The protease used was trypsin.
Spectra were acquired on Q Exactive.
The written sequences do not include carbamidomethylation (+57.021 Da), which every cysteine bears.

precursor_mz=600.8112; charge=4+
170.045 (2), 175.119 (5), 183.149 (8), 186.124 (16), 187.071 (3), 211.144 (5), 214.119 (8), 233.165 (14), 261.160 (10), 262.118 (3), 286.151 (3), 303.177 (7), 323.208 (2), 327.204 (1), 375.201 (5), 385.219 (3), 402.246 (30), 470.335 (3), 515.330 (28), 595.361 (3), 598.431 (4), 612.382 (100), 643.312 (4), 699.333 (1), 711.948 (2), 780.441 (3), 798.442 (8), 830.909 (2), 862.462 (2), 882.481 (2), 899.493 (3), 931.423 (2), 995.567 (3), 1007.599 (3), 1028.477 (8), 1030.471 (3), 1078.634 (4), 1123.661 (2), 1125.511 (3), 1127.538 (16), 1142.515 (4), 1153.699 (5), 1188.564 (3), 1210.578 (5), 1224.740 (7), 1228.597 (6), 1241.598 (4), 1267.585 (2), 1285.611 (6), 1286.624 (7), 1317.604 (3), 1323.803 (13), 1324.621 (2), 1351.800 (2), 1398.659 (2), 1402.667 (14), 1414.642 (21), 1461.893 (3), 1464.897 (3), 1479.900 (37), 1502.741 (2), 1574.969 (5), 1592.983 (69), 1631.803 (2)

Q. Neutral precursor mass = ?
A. The calculation (m/z − 1.00728) × 4 returns 2399.216 Da.

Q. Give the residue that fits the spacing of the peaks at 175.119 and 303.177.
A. They sit 128.058 apart, and that matches glutamine (Q) (residue mass 128.059).

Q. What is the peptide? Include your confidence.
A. LFNPPKKDMTDDVTGEPLVQR
Reliability: near certain
Alternatives: none close

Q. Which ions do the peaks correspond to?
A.
175.119,y1
183.149,internal-PL-28
187.071,internal-GE
211.144,internal-PL
233.165,a2
261.160,b2
262.118,internal-FN
286.151,y2-17
303.177,y2
323.208,internal-PPK
375.201,b3
385.219,y3-17
402.246,y3
515.330,y4
595.361,y5-17
612.382,y5
780.441,y7-18
798.442,y7
899.493,y8
1402.667,b12

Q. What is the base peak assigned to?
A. m/z 612.382 is labelled y5, which refers to the last 5 residues (PLVQR), charge 1+.